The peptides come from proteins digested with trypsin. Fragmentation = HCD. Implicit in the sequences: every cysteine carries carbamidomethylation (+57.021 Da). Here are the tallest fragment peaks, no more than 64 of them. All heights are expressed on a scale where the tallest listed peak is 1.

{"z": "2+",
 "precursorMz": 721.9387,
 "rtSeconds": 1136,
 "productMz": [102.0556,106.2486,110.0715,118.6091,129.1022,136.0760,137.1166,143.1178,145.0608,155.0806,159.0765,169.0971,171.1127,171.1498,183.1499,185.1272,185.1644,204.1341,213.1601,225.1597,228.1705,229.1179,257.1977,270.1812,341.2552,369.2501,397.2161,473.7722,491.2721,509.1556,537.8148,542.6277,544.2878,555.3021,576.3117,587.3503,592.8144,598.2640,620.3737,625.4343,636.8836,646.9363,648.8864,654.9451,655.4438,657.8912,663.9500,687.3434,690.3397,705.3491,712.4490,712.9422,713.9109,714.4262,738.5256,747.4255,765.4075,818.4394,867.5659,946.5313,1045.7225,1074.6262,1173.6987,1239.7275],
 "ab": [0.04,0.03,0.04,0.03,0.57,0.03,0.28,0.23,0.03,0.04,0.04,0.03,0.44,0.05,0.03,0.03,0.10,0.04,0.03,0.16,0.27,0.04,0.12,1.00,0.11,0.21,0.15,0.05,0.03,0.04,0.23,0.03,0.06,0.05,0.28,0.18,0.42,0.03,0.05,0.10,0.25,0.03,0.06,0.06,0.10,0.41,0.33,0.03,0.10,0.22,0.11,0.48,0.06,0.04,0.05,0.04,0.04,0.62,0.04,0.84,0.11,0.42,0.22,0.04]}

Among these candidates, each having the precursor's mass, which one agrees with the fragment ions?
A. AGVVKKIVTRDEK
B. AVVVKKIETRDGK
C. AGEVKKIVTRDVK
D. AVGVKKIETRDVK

Answer: B
How many b and y ions match? 1 for A, 20 for B, 1 for C and 3 for D.

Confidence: 99%
Ions assigned: y2 = 204.1341, y5 = 576.3117, y6 = 705.3491, y7 = 818.4394, y8 = 946.5313, y8++ = 473.7722, y9 = 1074.6262, y9++ = 537.8148, y10 = 1173.6987, y10++ = 587.3503, y11++ = 636.8836, b2 = 171.1127, b3 = 270.1812, b4 = 369.2501, b6 = 625.4343, b7 = 738.5256, b8 = 867.5659, b11 = 1239.7275, b11++ = 620.3737, b12++ = 648.8864, y1-H2O = 129.1022, y6-H2O = 687.3434, a2 = 143.1178, a4 = 341.2552, precursor-H2O++ = 712.9422, int(VK) = 228.1705, int(KK) = 257.1977, immonium E = 102.0556